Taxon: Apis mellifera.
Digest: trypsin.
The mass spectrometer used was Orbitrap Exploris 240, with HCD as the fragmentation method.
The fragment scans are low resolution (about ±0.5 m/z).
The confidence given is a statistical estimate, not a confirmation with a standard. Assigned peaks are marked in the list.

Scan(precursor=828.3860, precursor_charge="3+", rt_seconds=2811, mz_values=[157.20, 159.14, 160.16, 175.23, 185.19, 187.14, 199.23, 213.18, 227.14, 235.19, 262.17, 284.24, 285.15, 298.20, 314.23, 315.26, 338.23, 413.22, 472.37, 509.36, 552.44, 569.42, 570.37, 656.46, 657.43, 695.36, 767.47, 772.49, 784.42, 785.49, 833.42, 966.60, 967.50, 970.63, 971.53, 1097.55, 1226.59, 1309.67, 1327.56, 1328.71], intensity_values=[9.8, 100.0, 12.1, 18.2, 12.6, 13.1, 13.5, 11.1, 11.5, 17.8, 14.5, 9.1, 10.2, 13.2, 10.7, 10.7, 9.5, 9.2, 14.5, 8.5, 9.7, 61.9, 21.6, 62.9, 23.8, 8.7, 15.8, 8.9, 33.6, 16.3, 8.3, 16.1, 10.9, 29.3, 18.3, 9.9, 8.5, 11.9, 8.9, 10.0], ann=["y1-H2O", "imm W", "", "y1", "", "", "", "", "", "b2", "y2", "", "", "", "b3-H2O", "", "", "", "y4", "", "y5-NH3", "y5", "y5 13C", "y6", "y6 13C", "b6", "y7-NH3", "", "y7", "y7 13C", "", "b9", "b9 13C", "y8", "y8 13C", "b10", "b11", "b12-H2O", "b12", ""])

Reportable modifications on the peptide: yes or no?
Negative.

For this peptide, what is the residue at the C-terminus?
R, arginine.

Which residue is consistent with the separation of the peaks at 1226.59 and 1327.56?
A gap of 100.97 fits threonine (T), residue mass 101.05.

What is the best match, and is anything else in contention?
HPPEYAVDGMETWWQSPPLSR
Certainty: confident, 99%

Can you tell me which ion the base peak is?
At m/z 159.14 the ion is imm W, which denotes the immonium ion of tryptophan.

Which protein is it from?
Laminin subunit alpha (LOC412663, A0A7M7MR84), residues 86 to 106.